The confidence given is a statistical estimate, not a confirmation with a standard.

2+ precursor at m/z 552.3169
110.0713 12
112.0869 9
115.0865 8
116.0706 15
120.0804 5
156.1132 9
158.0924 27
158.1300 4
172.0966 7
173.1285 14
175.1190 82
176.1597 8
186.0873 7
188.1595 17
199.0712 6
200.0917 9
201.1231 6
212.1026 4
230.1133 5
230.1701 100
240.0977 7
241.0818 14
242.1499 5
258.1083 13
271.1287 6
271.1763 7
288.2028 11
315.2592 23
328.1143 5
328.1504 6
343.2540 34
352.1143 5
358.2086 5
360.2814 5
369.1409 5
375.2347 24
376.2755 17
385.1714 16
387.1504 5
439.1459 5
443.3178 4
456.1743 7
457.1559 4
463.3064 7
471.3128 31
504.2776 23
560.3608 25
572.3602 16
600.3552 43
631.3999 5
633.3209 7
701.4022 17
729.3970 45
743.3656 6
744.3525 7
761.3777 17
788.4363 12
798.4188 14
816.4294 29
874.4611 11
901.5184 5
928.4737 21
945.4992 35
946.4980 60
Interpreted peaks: 175.1190 (y1 +R) | 288.2028 (y2 +L) | 375.2347 (y3 +S) | 504.2776 (y4 +E) | 633.3209 (y5 +E) | 761.3777 (y6 +Q) | 343.2540 (b1 +(tmt)-I) | 471.3128 (b2 +Q) | 600.3552 (b3 +E) | 729.3970 (b4 +E) | 816.4294 (b5 +S) | 158.0924 (y1-NH3) | 271.1763 (y2-NH3) | 358.2086 (y3-NH3) | 743.3656 (y6-H2O) | 744.3525 (y6-NH3) | 798.4188 (b5-H2O) | 315.2592 (a1) | 443.3178 (a2) | 572.3602 (a3) | 701.4022 (a4) | 788.4363 (a5) | 173.1285 (SL-CO internal) | 201.1231 (SL internal) | 230.1133 (QE-CO internal) | 240.0977 (QE-H2O internal) | 258.1083 (QE internal) | 369.1409 (QEE-H2O internal) | 387.1504 (QEE internal) | 112.0869 (imm(R-NH3)) | 230.1701 (whole tag)
Possible sequences:
- (tmt)-IQEESLR: 65%
- (tmt)-LQEESLR: 35%
Measured neutral mass: 1102.619 Da

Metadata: The sample was prepared from Homo sapiens. Sample conditions: strain: KKU-213; material: biliary tract cancer cells; extract: whole proteome. Digest: trypsin. Run on Q Exactive.